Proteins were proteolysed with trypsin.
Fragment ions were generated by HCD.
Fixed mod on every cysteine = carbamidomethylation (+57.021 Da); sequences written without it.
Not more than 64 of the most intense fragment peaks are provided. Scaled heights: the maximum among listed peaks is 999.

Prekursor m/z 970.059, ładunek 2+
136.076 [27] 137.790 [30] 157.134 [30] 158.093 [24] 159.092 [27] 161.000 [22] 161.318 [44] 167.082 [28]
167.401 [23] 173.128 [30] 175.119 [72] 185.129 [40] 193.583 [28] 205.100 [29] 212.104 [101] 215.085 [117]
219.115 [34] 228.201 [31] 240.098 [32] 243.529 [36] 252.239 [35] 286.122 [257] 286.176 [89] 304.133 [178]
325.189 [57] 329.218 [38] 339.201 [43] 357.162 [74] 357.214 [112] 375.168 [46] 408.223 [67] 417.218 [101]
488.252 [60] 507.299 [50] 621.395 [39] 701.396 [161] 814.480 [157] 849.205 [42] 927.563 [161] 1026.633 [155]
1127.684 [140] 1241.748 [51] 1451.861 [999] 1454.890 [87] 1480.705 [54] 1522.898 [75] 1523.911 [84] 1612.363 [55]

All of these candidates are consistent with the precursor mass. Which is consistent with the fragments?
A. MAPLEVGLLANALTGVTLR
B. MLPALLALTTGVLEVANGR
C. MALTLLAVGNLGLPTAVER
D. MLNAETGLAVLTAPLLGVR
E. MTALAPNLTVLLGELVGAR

MTALAPNLTVLLGELVGAR (E). Ion types: b and y; matched: 2 for A, 3 for B, 3 for C, 1 for D and 11 for E.

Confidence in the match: 0.99
Ion assignments: internal AL-28 (157.134), y1-17 (158.093), y1 (175.119), internal AL (185.129), a2 (205.100), internal PN (212.104), b2-18 (215.085), b3-18 (286.122), internal TAL (286.176), b3 (304.133), internal PNL (325.189), internal TALA (357.214), b4 (417.218), b5 (488.252), y7 (701.396), y8 (814.480), y9 (927.563), y10 (1026.633), y11 (1127.684), y14 (1451.861), y15 (1522.898), y15 isotope (1523.911)